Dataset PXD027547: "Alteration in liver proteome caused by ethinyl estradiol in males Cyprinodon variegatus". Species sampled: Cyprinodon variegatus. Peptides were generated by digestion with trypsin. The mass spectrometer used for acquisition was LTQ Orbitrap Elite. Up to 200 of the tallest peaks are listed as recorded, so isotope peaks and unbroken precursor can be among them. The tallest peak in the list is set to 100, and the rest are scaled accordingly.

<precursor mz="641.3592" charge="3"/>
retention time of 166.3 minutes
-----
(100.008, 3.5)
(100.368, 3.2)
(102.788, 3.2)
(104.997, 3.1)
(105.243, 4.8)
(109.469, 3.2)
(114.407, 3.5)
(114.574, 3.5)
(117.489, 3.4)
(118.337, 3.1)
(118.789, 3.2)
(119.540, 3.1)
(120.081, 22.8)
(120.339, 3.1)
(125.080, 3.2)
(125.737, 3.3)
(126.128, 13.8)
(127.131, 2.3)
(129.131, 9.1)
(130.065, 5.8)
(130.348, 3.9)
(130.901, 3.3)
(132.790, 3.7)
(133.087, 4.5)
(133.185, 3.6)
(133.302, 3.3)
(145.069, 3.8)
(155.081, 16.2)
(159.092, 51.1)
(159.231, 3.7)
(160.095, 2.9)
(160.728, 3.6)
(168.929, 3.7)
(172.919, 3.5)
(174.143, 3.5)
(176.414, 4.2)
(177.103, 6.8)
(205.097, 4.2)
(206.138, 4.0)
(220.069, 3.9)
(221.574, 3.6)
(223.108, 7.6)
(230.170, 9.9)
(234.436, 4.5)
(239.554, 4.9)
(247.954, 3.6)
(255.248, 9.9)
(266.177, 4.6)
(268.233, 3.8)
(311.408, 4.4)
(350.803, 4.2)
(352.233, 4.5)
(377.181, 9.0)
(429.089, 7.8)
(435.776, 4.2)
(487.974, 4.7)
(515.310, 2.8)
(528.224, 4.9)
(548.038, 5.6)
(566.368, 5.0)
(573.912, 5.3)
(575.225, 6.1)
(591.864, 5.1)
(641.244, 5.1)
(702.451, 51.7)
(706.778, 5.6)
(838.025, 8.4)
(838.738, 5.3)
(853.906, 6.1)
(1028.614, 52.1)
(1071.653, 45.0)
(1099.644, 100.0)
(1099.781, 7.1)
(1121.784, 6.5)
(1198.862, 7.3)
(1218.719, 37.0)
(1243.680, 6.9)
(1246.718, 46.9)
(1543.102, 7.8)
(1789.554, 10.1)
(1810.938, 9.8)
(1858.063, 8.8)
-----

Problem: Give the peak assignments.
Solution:
1099.644 → b7
1028.614 → b6
702.451 → b2
159.092 → imm. W
1246.718 → b8
1071.653 → a7
1218.719 → a8
120.081 → imm. F
155.081 → internal-PG
126.128 → reporter
230.170 → intact tag
129.131 → reporter
377.181 → y4
223.108 → y2
205.097 → y2-H2O
435.776 → b4++
160.095 → imm. W M+1
127.131 → reporter

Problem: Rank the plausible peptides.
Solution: [TMT6plex]-K[TMT6plex]DPATGAFLWPGFG
Certainty: high

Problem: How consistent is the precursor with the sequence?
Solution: Computed m/z 641.3574, giving +2.8 ppm error.

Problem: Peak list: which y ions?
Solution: y2 and y4.

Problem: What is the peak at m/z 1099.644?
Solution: m/z 1099.644 = b7; the first 7 residues (KDPATGA), charge 1+.